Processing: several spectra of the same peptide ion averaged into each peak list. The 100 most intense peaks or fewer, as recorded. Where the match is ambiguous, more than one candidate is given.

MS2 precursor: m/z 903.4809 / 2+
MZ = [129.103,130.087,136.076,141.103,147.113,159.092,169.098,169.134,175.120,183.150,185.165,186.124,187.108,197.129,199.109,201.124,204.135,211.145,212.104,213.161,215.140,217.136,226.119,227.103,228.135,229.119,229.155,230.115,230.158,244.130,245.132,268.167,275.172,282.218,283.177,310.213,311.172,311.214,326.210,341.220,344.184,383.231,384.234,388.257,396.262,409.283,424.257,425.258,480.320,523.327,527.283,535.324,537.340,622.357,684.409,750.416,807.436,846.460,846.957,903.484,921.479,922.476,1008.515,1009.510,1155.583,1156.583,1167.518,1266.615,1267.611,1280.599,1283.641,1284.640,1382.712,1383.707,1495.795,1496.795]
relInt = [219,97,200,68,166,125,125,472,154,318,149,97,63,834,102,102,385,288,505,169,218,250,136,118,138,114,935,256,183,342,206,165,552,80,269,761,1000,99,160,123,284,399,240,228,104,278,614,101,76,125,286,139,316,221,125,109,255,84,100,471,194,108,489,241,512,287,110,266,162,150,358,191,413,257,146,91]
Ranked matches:
1. (carb)-APVIVQFSNGGASFIAGK [0.99]
Mods: carbamylation on the N-terminus | Chemical formula: C82H128N22O24 | Calculated mass: 1804.9472 Da | Bonds covered: 16 of 17 | Organism: Escherichia coli
Peak identities: b3 311.172, internal PV 197.129, internal PVI 310.213, b4 424.257, y3 275.172, y12 1155.583, b2 212.104, y11 1008.515, internal PV-CO 169.134, parent 2+ 903.484, y14 1382.712, y2 204.135, y13 1283.641, internal PVIVQ 537.340, y12 isotope 1156.583, internal PVIV 409.283, a3 283.177, y13-NH3 1266.615, y14 isotope 1383.707, y9 807.436, y11 isotope 1009.510, y4 388.257, y6 622.357, y1-H2O 129.103, y10 921.479, y13 isotope 1284.640, internal VI 213.161, y1 147.113, y13-NH3 isotope 1267.611, internal VI-CO 185.165, y15 1495.795, y5 535.324, internal VQ 228.135, internal PVIVQF 684.409, b5 523.327, internal IVQ 341.220, y8 750.416, y10 isotope 922.476, a4 396.262, b4 isotope 425.258, y17 2+ isotope 846.957, internal PVI isotope 311.214, y1-NH3 130.087, y2-H2O 186.124, y15 isotope 1496.795, y17 2+ 846.460, y2-NH3 187.108

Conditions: Sample from Escherichia coli. Frag. method: HCD.